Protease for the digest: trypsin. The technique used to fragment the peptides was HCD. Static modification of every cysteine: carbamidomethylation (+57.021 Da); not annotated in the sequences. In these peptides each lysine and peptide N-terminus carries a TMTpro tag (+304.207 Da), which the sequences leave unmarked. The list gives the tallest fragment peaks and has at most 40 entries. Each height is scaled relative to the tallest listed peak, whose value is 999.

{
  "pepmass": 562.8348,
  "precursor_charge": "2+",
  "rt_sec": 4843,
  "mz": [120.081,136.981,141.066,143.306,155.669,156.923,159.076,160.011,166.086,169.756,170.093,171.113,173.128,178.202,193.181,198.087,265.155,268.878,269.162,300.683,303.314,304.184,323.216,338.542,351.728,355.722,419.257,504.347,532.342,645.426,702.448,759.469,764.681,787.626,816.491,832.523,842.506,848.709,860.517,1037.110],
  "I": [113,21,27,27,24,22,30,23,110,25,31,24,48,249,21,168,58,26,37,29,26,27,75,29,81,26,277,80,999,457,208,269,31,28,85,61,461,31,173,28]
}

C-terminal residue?
It is phenylalanine (F).

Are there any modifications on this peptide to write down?
Modifications to report: none.

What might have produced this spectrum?
NILGGTVF
Estimated confidence: high, 99%

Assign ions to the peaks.
imm. F (120.081) | int. GT-H2O (141.066) | int. GT (159.076) | y1 (166.086) | int. LG (171.113) | y2 (265.155) | b1 (419.257) | a2 (504.347) | b2 (532.342) | b3 (645.426) | b4 (702.448) | b5 (759.469) | a6 (832.523) | b6-H2O (842.506) | b6 (860.517)

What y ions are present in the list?
y1 and y2.

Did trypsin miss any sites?
Missed cleavages: none.